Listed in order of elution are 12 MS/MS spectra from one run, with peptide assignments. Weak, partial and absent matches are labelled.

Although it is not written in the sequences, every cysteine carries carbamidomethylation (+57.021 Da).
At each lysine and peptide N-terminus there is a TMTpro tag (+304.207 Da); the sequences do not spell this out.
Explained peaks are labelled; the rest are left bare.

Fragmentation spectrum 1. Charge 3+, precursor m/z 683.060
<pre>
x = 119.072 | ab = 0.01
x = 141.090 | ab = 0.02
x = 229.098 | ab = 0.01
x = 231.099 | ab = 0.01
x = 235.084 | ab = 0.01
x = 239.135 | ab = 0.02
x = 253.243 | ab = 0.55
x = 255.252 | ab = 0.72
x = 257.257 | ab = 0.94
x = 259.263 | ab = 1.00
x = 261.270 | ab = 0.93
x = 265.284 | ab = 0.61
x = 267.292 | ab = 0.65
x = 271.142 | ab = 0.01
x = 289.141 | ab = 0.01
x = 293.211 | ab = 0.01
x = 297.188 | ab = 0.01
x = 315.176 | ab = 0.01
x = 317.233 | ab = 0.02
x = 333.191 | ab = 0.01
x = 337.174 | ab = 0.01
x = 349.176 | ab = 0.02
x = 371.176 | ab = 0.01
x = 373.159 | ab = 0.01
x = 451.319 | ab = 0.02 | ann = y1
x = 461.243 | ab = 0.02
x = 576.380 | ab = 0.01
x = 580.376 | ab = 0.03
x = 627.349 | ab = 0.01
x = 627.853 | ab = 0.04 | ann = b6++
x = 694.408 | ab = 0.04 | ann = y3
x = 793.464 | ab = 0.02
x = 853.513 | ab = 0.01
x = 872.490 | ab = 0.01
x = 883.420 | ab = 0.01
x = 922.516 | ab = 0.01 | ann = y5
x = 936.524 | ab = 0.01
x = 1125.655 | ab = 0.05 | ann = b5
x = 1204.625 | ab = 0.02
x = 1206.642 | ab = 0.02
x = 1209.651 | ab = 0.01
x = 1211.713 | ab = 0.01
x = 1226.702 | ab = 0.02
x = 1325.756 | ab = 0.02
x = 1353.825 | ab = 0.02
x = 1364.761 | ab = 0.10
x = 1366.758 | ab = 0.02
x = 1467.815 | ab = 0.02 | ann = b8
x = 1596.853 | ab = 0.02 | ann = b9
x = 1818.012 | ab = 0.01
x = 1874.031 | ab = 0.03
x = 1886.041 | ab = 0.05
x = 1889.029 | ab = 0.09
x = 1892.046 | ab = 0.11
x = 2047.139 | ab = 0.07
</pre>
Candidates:
1. KAMADEVNEK | likely
Measured neutral mass: 2046.158 Da

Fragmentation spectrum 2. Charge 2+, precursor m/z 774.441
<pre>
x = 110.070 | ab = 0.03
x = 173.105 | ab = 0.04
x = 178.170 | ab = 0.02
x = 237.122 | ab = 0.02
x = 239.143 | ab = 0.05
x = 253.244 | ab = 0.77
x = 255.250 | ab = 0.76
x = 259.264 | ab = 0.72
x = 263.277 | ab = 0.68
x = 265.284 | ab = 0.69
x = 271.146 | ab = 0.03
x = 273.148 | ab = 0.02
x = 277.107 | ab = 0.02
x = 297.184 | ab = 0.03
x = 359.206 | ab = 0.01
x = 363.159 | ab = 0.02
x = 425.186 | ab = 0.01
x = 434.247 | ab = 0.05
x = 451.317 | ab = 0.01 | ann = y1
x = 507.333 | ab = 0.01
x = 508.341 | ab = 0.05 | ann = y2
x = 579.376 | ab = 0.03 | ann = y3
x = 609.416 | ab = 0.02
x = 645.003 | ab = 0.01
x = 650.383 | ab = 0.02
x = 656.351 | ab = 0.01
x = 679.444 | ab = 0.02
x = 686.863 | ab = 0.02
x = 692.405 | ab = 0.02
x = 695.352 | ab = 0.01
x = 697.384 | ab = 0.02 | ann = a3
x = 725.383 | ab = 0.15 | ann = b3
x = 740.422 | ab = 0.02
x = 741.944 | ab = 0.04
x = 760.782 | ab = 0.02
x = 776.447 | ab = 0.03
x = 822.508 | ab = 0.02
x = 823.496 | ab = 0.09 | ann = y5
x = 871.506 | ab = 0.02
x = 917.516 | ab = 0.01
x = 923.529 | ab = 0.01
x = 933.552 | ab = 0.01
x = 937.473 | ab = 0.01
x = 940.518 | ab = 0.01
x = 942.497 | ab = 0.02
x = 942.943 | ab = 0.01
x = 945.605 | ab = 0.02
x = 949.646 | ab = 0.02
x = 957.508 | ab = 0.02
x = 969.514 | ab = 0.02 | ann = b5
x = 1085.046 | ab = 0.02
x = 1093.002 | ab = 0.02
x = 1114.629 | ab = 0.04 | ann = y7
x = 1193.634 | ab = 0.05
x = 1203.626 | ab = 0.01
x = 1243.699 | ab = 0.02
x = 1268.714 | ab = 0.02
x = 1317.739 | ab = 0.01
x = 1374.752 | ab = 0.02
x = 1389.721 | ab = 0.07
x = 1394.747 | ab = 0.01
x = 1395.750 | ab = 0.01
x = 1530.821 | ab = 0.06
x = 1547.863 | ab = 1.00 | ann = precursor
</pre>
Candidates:
1. EYQPFAGK | possible
Measured neutral mass: 1546.867 Da

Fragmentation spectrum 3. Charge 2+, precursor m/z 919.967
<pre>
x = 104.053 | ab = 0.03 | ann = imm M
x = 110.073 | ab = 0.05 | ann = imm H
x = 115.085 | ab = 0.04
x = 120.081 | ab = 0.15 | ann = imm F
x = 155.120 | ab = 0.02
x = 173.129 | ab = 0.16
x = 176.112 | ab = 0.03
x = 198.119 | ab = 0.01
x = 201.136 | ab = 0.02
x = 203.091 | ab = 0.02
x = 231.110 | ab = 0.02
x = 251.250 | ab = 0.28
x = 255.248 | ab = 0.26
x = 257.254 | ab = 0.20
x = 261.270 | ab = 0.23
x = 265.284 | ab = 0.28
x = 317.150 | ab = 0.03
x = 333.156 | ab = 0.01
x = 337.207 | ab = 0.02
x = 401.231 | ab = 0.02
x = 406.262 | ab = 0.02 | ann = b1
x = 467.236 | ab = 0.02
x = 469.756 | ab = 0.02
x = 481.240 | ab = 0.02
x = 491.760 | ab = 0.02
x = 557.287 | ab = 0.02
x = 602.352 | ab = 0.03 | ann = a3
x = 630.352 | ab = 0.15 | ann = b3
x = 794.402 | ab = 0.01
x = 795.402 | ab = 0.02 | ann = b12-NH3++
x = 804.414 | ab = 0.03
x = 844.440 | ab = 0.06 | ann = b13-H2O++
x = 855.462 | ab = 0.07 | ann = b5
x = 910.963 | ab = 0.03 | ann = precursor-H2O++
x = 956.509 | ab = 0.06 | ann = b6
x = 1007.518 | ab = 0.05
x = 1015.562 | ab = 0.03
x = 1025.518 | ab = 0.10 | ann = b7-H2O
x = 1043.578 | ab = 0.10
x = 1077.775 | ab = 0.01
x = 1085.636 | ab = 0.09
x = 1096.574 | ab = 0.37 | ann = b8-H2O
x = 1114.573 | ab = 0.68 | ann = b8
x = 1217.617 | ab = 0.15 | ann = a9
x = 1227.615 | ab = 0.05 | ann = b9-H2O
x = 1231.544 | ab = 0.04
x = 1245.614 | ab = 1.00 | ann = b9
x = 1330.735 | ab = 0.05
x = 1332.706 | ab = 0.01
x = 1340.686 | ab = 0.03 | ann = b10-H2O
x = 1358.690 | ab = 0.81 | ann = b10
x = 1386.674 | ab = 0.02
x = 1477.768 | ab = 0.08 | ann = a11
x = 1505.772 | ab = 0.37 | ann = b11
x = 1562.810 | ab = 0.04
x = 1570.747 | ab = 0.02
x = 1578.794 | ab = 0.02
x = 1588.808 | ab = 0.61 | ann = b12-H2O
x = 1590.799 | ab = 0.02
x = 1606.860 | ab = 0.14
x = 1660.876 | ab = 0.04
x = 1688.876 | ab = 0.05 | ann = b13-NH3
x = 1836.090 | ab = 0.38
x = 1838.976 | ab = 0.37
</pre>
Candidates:
1. THSPQTSAMLFTVD | confident
PTMs: only the fixed ones | Formula: C74[13C]7H128N18[15N]2O26S | Theoretical neutral mass: 1837.9205 Da | Backbone bonds with an ion: 8 of 13 | Species: Cricetulus griseus | Measured neutral mass: 1837.919 Da

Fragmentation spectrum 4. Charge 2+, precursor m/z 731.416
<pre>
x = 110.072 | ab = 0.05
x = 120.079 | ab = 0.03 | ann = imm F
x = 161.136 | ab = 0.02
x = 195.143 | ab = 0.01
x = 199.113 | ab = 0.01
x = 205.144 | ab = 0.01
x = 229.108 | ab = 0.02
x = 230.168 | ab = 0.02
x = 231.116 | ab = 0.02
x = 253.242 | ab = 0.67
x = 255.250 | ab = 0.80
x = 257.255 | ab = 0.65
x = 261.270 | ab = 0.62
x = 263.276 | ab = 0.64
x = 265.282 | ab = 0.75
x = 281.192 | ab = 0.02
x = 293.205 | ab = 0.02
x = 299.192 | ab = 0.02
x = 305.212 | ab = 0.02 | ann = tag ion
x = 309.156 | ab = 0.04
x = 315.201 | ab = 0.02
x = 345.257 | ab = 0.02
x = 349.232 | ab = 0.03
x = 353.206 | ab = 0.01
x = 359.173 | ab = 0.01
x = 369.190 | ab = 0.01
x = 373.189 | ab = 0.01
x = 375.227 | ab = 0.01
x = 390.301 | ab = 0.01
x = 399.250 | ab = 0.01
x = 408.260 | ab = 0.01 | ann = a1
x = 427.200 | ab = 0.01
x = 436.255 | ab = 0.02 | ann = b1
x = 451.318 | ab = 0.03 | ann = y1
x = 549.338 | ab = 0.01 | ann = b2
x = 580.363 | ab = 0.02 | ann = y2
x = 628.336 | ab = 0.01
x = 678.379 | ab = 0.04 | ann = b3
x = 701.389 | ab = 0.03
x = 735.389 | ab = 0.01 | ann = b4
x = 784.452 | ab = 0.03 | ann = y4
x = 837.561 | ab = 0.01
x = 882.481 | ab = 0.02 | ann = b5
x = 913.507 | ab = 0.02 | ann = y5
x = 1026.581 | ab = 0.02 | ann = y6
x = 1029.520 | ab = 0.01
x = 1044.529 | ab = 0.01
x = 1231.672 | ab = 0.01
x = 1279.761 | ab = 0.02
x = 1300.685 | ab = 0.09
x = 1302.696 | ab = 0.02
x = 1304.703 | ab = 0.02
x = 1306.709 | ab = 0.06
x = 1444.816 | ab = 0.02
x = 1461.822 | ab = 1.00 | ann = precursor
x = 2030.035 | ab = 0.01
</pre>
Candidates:
1. MLEGFEK | likely
Measured neutral mass: 1460.817 Da

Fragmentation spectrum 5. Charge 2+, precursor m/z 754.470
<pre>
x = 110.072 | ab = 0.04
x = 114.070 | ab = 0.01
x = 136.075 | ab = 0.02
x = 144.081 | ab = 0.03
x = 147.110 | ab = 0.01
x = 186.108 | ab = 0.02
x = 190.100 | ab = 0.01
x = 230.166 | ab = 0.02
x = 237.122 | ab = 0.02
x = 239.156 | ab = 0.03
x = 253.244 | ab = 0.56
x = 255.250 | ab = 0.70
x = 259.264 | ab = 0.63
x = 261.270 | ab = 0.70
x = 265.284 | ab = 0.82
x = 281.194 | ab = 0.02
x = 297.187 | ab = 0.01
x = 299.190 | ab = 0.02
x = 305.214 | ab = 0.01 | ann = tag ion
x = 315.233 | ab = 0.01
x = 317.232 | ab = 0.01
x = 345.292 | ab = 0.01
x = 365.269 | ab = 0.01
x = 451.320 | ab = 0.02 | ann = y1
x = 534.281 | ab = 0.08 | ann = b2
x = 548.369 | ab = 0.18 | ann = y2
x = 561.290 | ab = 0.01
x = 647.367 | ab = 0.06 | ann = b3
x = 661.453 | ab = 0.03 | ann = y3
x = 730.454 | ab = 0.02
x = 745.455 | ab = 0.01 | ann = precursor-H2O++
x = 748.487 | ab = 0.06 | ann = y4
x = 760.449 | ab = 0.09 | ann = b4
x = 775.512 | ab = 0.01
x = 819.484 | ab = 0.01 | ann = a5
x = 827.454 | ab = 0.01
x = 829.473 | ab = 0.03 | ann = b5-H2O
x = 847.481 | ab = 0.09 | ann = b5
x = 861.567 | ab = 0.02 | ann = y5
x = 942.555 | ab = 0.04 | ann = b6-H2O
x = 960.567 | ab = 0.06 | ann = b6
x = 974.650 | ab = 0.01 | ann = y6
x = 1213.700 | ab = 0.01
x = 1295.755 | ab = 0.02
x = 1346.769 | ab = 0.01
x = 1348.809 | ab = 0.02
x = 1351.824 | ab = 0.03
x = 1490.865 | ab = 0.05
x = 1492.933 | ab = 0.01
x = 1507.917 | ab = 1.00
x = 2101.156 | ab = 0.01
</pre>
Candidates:
1. NDLISLPK | probable
PTMs: only the fixed ones | Formula: C56[13C]14H120N12[15N]4O19 | Theoretical neutral mass: 1506.9267 Da | Backbone bonds with an ion: 6 of 7 | Species: Cricetulus griseus | Measured neutral mass: 1506.925 Da

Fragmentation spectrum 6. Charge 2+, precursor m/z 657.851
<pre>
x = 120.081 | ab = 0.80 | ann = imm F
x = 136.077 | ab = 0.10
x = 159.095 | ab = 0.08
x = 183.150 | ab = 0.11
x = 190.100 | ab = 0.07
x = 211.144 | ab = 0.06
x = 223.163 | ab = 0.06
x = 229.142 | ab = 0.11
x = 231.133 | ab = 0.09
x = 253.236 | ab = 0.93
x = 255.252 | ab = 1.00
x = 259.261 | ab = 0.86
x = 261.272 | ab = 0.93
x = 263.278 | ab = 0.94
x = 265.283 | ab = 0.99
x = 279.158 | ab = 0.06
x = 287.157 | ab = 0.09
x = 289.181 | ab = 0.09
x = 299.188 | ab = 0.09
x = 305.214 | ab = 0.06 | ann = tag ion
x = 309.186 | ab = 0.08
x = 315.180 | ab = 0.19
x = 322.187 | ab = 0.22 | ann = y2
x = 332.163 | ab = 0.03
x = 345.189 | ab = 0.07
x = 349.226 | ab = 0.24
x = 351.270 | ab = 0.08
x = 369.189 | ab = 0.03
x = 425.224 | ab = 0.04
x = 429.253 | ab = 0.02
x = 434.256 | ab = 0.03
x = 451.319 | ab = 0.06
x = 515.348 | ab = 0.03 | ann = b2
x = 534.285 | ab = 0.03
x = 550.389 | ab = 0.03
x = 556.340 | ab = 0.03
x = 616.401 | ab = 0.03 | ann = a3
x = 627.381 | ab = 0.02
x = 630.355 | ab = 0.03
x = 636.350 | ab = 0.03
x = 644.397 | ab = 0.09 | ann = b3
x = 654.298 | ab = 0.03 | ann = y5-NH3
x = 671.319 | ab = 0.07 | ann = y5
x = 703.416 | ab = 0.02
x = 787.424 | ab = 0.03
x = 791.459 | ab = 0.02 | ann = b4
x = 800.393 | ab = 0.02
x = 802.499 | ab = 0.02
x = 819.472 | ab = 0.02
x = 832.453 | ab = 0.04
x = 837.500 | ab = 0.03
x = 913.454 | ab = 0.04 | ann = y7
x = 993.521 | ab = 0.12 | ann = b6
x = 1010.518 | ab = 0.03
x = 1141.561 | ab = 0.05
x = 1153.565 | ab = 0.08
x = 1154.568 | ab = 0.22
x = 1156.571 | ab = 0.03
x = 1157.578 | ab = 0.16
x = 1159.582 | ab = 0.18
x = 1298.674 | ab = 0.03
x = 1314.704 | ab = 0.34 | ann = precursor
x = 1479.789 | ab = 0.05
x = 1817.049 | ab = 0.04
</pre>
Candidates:
1. PLEFSDFR | possible
Measured neutral mass: 1313.687 Da

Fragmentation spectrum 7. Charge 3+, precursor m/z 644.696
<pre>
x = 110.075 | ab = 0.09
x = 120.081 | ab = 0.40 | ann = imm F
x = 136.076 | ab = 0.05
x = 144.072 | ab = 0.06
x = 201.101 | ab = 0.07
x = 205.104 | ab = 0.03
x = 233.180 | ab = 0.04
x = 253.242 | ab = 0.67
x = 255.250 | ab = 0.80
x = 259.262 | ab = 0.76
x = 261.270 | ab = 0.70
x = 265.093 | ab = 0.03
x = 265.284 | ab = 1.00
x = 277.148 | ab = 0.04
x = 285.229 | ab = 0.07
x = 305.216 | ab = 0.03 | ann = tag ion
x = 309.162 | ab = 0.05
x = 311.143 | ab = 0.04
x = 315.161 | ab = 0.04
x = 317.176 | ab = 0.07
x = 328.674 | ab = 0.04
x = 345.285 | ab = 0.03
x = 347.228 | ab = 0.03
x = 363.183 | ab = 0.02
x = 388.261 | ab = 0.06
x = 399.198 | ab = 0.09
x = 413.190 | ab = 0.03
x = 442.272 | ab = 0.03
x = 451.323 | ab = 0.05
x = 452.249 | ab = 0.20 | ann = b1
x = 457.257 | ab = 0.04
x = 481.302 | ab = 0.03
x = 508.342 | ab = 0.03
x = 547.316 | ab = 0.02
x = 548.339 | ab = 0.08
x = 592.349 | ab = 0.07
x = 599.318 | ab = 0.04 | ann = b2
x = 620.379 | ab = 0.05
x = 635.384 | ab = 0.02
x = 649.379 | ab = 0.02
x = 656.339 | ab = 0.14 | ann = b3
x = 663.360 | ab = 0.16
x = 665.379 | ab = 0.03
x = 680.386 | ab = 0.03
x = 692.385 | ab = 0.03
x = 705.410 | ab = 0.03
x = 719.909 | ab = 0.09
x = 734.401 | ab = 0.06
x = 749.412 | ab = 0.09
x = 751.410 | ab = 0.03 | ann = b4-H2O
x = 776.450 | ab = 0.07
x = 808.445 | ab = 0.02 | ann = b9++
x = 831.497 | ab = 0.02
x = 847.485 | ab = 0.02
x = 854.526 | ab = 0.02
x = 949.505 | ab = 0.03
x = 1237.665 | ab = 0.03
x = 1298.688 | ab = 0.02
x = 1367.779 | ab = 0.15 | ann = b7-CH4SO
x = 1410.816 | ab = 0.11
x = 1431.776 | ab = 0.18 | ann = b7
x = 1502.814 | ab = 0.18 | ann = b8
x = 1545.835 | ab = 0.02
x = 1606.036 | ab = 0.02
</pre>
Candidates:
1. M[Oxidation]FGIDKDAIVQA | possible
Measured neutral mass: 1931.066 Da

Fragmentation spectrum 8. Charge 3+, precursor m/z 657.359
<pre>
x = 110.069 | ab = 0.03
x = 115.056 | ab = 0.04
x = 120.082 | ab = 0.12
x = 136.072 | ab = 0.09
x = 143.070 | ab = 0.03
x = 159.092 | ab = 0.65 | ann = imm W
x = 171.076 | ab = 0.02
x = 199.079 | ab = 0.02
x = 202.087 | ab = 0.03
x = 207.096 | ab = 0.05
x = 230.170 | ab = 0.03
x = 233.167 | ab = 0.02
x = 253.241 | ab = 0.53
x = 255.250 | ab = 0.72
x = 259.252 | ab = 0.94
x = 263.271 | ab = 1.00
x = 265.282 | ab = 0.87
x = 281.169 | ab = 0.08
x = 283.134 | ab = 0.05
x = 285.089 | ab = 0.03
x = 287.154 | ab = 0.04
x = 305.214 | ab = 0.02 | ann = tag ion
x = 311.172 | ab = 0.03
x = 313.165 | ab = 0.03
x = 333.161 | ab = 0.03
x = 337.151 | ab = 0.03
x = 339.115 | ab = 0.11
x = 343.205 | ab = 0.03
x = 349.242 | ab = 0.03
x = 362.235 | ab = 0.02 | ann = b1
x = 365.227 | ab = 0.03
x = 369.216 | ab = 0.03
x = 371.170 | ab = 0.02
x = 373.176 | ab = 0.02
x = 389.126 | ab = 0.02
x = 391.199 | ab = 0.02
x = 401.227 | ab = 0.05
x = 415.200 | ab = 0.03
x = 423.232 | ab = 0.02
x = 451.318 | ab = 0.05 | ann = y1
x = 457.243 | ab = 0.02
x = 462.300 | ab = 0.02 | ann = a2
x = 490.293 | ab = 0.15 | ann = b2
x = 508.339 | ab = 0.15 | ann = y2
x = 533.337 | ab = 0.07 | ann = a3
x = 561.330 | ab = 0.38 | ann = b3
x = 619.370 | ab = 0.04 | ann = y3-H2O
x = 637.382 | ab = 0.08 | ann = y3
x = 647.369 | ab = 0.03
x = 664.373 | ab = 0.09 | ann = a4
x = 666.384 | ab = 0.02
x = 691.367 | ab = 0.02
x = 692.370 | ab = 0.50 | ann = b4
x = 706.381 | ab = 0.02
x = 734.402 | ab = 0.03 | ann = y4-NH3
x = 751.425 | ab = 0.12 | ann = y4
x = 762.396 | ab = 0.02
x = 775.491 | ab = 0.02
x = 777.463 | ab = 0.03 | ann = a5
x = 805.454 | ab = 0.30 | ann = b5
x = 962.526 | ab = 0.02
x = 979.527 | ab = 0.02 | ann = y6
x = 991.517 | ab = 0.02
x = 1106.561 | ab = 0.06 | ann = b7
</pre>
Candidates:
1. GQAMLWDLNEGK | confident
PTMs: only the fixed ones | Formula: C75[13C]14H142N18[15N]4O25S | Theoretical neutral mass: 1969.0588 Da | Backbone bonds with an ion: 11 of 11 | Measured neutral mass: 1969.055 Da

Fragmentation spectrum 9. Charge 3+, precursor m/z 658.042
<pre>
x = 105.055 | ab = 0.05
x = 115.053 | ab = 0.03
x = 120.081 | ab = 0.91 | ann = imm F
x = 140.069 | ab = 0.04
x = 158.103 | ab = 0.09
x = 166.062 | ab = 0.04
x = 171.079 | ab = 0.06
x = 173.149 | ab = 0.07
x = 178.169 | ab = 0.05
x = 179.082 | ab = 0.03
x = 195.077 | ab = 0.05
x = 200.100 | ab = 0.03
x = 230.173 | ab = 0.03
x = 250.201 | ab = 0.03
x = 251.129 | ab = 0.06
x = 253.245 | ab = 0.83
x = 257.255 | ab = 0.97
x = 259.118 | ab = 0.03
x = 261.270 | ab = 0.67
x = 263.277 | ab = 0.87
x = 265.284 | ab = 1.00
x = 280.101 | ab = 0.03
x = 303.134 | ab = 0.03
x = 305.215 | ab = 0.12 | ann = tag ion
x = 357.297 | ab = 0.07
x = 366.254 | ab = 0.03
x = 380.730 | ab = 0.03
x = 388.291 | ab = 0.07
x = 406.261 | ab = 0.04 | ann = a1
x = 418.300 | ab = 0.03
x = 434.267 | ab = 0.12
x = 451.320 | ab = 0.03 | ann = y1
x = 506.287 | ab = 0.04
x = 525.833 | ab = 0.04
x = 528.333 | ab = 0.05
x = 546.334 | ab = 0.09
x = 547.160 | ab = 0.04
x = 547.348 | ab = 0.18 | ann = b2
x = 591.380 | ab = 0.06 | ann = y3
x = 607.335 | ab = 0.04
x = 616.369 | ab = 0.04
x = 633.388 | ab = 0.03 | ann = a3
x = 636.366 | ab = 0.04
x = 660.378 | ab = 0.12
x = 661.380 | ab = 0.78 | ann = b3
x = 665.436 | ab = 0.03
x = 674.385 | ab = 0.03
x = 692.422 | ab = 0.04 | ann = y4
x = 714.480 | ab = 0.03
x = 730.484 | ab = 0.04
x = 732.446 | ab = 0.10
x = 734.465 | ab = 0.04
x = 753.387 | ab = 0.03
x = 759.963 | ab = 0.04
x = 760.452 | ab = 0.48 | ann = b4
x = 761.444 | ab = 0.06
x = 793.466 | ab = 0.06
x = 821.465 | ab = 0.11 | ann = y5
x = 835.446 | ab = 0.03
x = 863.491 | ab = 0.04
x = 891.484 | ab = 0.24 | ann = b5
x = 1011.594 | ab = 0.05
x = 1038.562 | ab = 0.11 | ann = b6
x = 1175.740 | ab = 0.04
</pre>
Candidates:
1. ELNVMFIETS[Dehydrated]AK | likely
2. ELNVMFIET[Dehydrated]SAK | unlikely
Measured neutral mass: 1971.104 Da

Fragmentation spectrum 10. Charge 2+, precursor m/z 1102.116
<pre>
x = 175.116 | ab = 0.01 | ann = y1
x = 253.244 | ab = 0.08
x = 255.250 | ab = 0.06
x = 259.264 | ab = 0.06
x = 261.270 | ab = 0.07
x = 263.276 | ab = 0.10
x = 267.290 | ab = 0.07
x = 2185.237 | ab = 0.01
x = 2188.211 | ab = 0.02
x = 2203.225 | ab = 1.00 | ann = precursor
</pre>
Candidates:
1. TLAENAGLNPISTVTELR | possible
Measured neutral mass: 2202.217 Da

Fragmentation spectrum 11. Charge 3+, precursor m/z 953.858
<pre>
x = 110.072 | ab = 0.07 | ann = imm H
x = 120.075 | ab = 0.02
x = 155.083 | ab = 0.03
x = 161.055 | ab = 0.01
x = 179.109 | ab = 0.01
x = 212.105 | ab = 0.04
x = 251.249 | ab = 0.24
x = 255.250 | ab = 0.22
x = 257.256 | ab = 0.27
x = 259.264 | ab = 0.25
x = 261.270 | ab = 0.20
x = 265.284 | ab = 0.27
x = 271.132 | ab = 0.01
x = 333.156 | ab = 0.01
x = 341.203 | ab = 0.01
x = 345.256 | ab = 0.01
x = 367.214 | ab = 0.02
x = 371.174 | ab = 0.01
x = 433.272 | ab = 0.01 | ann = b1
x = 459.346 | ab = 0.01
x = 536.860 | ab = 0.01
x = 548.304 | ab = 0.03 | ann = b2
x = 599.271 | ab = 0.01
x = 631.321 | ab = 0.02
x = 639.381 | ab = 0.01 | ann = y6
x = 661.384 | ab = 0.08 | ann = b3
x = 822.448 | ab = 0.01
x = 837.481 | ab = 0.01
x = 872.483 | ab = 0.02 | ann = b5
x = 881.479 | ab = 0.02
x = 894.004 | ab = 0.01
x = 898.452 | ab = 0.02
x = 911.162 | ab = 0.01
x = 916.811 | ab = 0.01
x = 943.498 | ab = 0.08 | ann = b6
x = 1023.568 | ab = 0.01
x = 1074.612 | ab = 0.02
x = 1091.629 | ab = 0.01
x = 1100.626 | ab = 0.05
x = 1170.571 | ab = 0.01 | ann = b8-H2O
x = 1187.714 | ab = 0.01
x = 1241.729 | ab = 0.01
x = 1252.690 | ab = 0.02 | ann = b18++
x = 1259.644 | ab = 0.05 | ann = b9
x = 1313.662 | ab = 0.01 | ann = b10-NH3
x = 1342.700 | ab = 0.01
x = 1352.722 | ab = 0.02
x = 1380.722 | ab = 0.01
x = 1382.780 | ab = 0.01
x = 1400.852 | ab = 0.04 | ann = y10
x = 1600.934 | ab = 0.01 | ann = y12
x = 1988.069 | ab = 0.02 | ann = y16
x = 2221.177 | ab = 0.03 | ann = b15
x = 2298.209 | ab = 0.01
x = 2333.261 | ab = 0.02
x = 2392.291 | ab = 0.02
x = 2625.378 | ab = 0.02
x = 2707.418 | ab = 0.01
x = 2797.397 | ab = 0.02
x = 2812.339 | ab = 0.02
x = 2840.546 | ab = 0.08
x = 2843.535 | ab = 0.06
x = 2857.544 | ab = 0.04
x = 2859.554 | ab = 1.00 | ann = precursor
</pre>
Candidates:
1. QDLPNAMNAAEITDKLGLHSL | probable
PTMs: only the fixed ones | Formula: C112[13C]14H209N29[15N]4O39S | Theoretical neutral mass: 2858.5457 Da | Backbone bonds with an ion: 9 of 20 | Measured neutral mass: 2858.552 Da

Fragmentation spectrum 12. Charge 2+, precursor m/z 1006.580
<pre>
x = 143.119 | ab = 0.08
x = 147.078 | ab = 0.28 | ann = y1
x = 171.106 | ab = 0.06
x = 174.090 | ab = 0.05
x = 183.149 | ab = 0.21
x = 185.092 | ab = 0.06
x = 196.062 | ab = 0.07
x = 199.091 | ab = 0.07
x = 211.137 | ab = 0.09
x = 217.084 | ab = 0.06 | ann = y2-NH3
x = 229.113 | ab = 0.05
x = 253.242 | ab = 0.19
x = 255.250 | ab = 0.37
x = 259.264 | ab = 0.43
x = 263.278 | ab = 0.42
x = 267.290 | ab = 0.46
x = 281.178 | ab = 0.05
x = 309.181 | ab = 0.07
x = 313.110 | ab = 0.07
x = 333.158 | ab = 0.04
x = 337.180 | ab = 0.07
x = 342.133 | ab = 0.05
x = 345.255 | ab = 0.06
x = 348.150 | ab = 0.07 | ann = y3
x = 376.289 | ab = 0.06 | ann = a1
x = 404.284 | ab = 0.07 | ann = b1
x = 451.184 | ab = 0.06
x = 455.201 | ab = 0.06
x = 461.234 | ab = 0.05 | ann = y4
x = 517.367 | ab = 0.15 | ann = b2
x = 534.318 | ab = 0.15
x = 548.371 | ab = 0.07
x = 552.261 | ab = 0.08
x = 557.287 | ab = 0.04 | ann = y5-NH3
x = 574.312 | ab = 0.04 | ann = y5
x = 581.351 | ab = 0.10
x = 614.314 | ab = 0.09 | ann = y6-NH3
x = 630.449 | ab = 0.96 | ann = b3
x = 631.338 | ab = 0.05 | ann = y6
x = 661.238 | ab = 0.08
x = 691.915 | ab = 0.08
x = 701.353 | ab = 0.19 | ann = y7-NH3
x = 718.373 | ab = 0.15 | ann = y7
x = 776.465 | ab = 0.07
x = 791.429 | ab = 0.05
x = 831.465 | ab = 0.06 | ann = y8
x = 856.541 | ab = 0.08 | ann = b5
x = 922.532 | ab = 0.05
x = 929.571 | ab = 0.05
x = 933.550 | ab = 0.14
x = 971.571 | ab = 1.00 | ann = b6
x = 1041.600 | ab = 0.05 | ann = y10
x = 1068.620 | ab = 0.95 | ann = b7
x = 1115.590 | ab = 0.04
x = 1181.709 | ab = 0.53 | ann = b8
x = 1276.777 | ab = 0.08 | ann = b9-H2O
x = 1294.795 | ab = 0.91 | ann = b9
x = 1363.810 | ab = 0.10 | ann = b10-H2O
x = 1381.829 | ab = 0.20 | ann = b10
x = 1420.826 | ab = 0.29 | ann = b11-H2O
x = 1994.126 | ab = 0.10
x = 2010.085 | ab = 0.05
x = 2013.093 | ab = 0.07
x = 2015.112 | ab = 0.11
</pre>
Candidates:
1. VLLPEDPLISGLLNSQ | confident
PTMs: only the fixed ones | Formula: C85[13C]7H155N19[15N]2O28 | Theoretical neutral mass: 2011.1526 Da | Backbone bonds with an ion: 13 of 15 | Measured neutral mass: 2011.145 Da

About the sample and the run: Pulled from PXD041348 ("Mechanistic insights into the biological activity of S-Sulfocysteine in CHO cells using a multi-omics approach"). Sample species: Cricetulus griseus. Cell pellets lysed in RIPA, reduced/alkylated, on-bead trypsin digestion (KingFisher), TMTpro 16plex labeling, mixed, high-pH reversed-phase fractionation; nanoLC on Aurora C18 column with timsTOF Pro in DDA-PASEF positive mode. The digesting enzyme was trypsin. Data acquired on timsTOF Pro.